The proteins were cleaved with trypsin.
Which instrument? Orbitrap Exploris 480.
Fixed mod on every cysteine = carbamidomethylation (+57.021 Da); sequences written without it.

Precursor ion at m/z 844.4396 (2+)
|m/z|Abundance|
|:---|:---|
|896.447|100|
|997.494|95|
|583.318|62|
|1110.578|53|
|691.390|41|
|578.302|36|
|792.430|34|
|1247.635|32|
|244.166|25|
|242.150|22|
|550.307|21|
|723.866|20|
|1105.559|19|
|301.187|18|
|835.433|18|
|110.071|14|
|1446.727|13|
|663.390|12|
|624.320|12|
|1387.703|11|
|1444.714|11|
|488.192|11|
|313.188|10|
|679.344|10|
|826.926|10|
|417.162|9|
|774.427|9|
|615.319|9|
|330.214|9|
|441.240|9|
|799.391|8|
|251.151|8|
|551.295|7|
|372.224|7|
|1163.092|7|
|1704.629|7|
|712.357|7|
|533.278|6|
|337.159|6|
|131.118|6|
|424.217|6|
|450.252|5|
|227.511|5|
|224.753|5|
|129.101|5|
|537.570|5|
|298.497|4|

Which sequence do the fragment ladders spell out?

The neutral mass calculated from the precursor m/z 844.4396 and charge 2+ is 1686.865 Da.

y ions read from the C-terminal end; the starting point is water plus a proton (19.018):
y2 244.166: +225.148 = tentatively K + P, order unknown
y3 301.187: +57.021 = G
y4 372.224: +71.037 = A
y6 583.318: +211.094 = tentatively N + P, order unknown
y7 712.357: +129.039 = E
y8 799.391: +87.034 = S
y9 896.447: +97.056 = P
y10 997.494: +101.047 = T
y11 1110.578: +113.084 = L/I
y12 1247.635: +137.057 = H
y14 1446.727: +199.092 = tentatively A + Q, order unknown
From the end of the y ladder to the whole peptide (MH+): 241.14 = tentatively L/I + Q, order unknown

The b series goes from the N-terminus, and its starting value is a proton (1.007):
b2 242.150: +241.143 = tentatively L/I + Q, order unknown
b3 313.188: +71.038 = A
b4 441.240: +128.052 = Q
b5 578.302: +137.062 = H
b6 691.390: +113.088 = L/I
b7 792.430: +101.040 = T
b 1105.559: +313.129 = a stretch that the mass alone does not identify
b 1387.703: +282.144 = a stretch that the mass alone does not identify
b 1444.714: +57.011 = G
Step from the final b ion to the whole peptide (MH+ - H2O): 225.15 = tentatively K + P, order unknown

These singly charged ions give only part of the sequence: <241.143>AQHLTPSE<211.094>AG<225.148>. Mass does not tell L from I, so L stands for either.

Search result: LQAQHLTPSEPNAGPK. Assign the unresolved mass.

241.143 Da is LQ, whose residues add up to 241.143.
211.094 Da is PN, whose residues add up to 211.096.
225.148 Da is PK, whose residues add up to 225.148.
Peptide mass: 1686.869 Da (calculated).

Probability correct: 0.99
Peak labels: {"110.071": "imm H", "129.101": "y1-18", "242.150": "b2", "244.166": "y2", "251.151": "int HL", "301.187": "y3", "313.188": "b3", "337.159": "int AQH", "372.224": "y4", "424.217": "b4-17", "441.240": "b4", "550.307": "a5", "578.302": "b5", "583.318": "y6", "615.319": "y12-18^2", "624.320": "y12^2", "663.390": "a6", "679.344": "y13-18^2", "691.390": "b6", "712.357": "y7", "723.866": "y14^2", "774.427": "b7-18", "792.430": "b7", "799.391": "y8", "835.433": "precursor-18^2", "896.447": "y9", "997.494": "y10", "1105.559": "b10", "1110.578": "y11", "1247.635": "y12", "1387.703": "b13", "1444.714": "b14", "1446.727": "y14"}